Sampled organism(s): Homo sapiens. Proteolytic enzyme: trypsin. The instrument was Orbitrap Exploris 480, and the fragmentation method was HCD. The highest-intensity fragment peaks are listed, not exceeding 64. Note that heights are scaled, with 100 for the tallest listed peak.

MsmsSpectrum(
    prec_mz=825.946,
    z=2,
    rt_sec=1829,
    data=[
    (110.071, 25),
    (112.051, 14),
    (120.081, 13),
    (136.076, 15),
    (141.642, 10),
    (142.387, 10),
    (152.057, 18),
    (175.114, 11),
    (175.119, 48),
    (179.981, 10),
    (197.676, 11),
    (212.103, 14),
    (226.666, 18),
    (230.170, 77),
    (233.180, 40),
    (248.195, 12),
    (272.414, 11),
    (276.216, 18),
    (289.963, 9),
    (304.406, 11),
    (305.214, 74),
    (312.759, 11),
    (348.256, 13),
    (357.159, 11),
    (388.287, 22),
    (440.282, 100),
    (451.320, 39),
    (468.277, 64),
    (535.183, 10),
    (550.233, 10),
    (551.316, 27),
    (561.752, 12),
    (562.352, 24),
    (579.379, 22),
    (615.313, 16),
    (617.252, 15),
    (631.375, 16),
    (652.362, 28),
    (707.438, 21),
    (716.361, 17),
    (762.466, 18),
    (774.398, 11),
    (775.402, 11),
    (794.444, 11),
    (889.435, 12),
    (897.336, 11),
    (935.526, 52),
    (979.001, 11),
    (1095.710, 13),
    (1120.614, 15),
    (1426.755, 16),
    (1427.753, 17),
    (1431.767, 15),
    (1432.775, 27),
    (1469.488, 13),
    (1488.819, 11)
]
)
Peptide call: [+304.2071]-YM[+15.9949]TPMQQK[+304.2071]
Estimated probability: 0.99
Other candidates: none
Molecular formula: C60[13C]14H121N13[15N]4O20S2
Calculated mass: 1649.8766 Da
From protein: Protein polybromo-1 (PBRM1, Q86U86)
Protein positions: 654-661
Precursor neutral mass: 1649.877 Da
Residues whose order the peaks leave open: P4-M5
Peaks accounted for: 136.076 [imm(Y)]; 305.214 [intact tag]; 357.159 [internal PMQ]; 440.282 [a1]; 451.320 [y1]; 468.277 [b1]; 551.316 [b2-CH4SO]; 562.352 [y2-NH3]; 579.379 [y2]; 615.313 [b2]; 652.362 [b3-CH4SO]; 707.438 [y3]; 716.361 [b3]; 935.526 [y5]